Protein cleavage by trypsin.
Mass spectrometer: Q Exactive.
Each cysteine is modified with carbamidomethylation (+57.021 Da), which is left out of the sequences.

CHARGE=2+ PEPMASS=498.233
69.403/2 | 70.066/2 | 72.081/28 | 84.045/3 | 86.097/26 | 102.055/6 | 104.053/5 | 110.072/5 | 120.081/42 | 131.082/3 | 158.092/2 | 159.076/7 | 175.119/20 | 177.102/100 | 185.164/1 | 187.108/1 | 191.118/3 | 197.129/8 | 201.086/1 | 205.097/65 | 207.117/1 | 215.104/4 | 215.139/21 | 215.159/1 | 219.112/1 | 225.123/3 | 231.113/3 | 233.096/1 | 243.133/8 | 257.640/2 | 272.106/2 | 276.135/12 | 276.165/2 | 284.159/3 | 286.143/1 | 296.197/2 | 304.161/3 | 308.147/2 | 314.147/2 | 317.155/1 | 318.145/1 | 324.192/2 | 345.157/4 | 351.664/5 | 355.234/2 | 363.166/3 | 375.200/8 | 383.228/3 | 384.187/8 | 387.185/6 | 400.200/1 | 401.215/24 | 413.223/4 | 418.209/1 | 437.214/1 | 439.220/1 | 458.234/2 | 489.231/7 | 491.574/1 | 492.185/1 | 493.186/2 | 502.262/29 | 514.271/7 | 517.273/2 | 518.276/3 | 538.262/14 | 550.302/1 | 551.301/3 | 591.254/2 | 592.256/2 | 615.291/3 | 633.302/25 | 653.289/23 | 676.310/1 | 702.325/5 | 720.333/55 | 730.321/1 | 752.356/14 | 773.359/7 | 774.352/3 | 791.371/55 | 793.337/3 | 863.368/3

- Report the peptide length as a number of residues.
  It has 9 residues.

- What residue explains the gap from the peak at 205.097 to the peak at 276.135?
  Peak-to-peak difference 71.038; matches alanine (A), residue mass 71.037.

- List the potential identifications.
  GFASMTPER
Assignment confidence: secure, 99%
Alternatives: n/a

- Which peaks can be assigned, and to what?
  * 70.07 = imm. P
* 84.05 = imm. E-H2O
* 102.06 = imm. E
* 104.05 = imm. M
* 120.08 = imm. F
* 131.08 = int AS-CO
* 158.09 = y1-NH3
* 159.08 = int AS
* 175.12 = y1
* 177.10 = a2
* 191.12 = int FA-CO
* 205.10 = b2
* 219.11 = int FA
* 233.10 = int MT
* 276.14 = b3
* 304.16 = y2
* 308.15 = y5-H2O²⁺
* 317.16 = y5²⁺
* 345.16 = b4-H2O
* 351.66 = y6-H2O²⁺
* 363.17 = b4
* 384.19 = y3-NH3
* 387.19 = y7-H2O²⁺
* 401.22 = y3
* 489.23 = precursor-H2O²⁺
* 502.26 = y4
* 615.29 = y5-H2O
* 633.30 = y5
* 702.33 = y6-H2O
* 720.33 = y6
* 773.36 = y7-H2O
* 774.35 = y7-NH3
* 791.37 = y7

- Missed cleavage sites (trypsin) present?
  No site was missed.